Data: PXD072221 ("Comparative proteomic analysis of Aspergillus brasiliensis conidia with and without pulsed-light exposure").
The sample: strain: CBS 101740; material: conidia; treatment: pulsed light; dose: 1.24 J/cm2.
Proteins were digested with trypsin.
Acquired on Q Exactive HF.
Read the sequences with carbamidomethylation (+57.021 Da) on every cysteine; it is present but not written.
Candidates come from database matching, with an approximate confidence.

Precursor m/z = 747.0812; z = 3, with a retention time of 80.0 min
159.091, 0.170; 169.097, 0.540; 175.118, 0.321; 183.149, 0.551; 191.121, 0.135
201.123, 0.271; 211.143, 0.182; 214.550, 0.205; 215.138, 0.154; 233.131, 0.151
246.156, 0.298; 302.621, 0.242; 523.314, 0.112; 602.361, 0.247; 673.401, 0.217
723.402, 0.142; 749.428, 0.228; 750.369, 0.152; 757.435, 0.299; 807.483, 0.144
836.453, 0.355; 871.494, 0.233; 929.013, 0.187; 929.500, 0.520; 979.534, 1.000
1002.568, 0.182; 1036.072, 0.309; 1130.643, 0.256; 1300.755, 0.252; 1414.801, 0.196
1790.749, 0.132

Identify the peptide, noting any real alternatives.
APITDEVVNGLKDTIGKLEAR
Estimated confidence: 99%

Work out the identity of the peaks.
979.53 (y18(2+)), 183.15 (internal-PI-28), 169.10 (b2), 175.12 (y1), 1036.07 (y19(2+)), 757.44 (y14(2+)), 246.16 (y2), 1130.64 (y10), 1300.76 (y12), 871.49 (y16(2+)), 673.40 (y6), 1414.80 (y13), 929.01 (y17(2+)), 211.14 (internal-PI), 1002.57 (y9), 215.14 (internal-IT), 723.40 (y20(3+))